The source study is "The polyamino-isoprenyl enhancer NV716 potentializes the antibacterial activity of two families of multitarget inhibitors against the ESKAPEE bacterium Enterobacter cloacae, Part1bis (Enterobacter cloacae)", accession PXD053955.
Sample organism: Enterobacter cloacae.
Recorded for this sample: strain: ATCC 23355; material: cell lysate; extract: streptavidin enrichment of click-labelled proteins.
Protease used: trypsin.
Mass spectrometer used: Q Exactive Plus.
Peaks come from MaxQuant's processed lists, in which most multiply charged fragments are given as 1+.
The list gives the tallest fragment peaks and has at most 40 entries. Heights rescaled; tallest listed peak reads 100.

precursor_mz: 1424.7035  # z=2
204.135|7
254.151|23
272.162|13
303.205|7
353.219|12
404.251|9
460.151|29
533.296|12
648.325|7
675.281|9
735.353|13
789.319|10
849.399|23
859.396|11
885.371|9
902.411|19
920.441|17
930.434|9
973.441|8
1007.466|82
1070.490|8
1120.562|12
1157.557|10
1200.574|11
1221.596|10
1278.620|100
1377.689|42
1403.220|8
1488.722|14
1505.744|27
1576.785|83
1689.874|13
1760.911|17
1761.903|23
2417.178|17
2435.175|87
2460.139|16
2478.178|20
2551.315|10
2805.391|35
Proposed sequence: ALSVPC[Carbamidomethyl]SDSK[Carbamyl]AIAQVGTISANSDETVGK
Match confidence: 0.90
Modifications: carbamidomethylation on C6 and carbamylation on K10; Calculated mass: 2847.3920 Da; Error: +0.2 ppm; Intensity explained: 70%; Bond coverage: 19 of 27; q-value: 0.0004; Neutral mass: 2847.392 Da; Order taken from the database: A1-S3, P5-K10, G27-K28
Peak labels:
204.135|7 <y2>
254.151|23 <b3-H2O>
272.162|13 <b3>
303.205|7 <y3>
353.219|12 <b4-H2O>
404.251|9 <y4>
460.151|29 <internal PC[Carbamidomethyl]SD>
533.296|12 <y5>
648.325|7 <y6>
675.281|9 <none>
735.353|13 <y7>
789.319|10 <none>
849.399|23 <y8>
859.396|11 <none>
885.371|9 <none>
902.411|19 <none>
920.441|17 <y9>
930.434|9 <none>
973.441|8 <none>
1007.466|82 <y10>
1070.490|8 <b10-H2O>
1120.562|12 <y11>
1157.557|10 <none>
1200.574|11 <none>
1221.596|10 <y12>
1278.620|100 <y13>
1377.689|42 <y14>
1403.220|8 <none>
1488.722|14 <y15-NH3>
1505.744|27 <y15>
1576.785|83 <y16>
1689.874|13 <y17>
1760.911|17 <y18>
1761.903|23 <y18 isotope>
2417.178|17 <none>
2435.175|87 <none>
2460.139|16 <none>
2478.178|20 <y24>
2551.315|10 <none>
2805.391|35 <none>